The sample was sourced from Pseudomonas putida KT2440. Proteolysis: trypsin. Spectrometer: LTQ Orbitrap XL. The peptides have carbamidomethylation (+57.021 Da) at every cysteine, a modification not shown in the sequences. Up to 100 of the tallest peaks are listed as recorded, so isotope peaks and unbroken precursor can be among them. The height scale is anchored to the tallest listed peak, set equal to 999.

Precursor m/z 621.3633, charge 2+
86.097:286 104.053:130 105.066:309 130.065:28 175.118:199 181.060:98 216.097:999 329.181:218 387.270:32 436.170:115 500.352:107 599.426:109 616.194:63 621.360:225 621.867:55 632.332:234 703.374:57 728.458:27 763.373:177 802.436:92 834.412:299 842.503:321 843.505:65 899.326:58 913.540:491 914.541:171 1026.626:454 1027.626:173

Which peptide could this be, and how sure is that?
SQLANEVIVLR (confidence 99%)

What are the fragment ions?
Imm-L/I = 86.097 | y1 = 175.118 | b2 = 216.097 | b3 = 329.181 | y3 = 387.270 | y4 = 500.352 | y5 = 599.426 | p++ = 621.360 | p++ M+1 = 621.867 | y6 = 728.458 | y7 = 842.503 | y7 M+1 = 843.505 | y8 = 913.540 | y8 M+1 = 914.541 | y9 = 1026.626 | y9 M+1 = 1027.626

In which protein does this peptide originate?
Response regulator receiver protein (PP_2355, Q88KD5), residues 25 to 35.

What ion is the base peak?
m/z 216.097 is b2: the first 2 residues (SQ), charge 1+.